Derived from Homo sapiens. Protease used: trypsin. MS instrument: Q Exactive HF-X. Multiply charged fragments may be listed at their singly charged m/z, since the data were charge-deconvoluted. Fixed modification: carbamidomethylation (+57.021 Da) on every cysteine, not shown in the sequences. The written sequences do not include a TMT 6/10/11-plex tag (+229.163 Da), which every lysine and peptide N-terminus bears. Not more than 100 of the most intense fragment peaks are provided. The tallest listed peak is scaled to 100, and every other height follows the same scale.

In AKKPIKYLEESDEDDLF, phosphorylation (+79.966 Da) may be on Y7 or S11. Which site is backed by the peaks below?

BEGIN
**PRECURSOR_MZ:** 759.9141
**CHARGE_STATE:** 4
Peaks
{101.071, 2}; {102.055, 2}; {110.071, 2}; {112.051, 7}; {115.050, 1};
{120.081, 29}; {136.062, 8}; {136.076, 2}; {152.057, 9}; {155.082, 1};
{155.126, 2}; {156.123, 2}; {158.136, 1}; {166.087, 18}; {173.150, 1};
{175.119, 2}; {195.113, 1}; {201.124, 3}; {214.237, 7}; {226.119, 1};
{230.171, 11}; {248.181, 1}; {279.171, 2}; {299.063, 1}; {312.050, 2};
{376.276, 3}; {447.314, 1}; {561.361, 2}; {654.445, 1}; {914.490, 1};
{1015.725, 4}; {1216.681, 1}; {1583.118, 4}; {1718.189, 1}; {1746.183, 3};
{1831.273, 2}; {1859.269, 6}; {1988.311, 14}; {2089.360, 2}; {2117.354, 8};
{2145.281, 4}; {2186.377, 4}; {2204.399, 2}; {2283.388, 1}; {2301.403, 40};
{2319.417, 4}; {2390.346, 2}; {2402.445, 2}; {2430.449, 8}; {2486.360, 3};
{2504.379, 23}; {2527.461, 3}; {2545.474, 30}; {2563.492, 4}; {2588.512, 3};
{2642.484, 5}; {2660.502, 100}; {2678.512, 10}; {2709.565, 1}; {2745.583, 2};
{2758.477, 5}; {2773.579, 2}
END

The modification must be on S11, not on Y7, to fit b8 at 1859.269, b9 at 1988.311 and b10 at 2117.354. The location is S11: AKKPIKYLEES[Phospho]DEDDLF.

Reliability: 99%
Peak labels: 166.087 -> y1 +F; 279.171 -> y2 +L; 1015.725 -> b3 +AKK; 1583.118 -> b6 +PIK; 1746.183 -> b7 +Y; 1859.269 -> b8 +L; 1988.311 -> b9 +E; 2117.354 -> b10 +E; 2758.477 -> b15; 2186.377 -> b11-H3PO4; 2301.403 -> b12-H3PO4; 2430.449 -> b13-H3PO4; 2545.474 -> b14-H3PO4; 2660.502 -> b15-H3PO4; 2773.579 -> b16-H3PO4; 1718.189 -> a7; 1831.273 -> a8; 2089.360 -> a10; 102.055 -> imm. E; 120.081 -> imm. F; 136.076 -> imm. Y; 230.171 -> whole tag